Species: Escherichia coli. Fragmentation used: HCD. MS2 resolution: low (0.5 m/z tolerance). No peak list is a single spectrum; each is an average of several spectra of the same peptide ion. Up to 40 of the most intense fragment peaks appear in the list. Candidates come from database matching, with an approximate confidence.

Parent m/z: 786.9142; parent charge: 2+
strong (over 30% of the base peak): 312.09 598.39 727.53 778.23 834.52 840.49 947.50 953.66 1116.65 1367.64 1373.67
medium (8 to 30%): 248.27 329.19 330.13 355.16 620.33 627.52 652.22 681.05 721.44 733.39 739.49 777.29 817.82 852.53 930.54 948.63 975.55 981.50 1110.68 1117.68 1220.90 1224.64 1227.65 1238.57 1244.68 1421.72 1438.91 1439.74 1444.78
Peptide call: KAEQYL(+6.02)LENETTK
Probability correct: 0.99
Also possible: none
Modified residues: a heavy SILAC label on L6
Explained intensity: 48%
Protein: Aspartate aminotransferase (aspC, P00509)
Location: 51-63
Taxon: Escherichia coli
Order taken from the database: N9-E10, T12-K13
Peaks accounted for:
248.27: y2
329.19: b3
620.33: b5
721.44: y6
739.49: b6
778.23: prec-H2O(2+)
834.52: y7
852.53: b7
953.66: y8
981.50: b8
1116.65: y9
1117.68: y9+i
1224.64: b10
1227.65: y10-NH3
1244.68: y10
1373.67: y11
1444.78: y12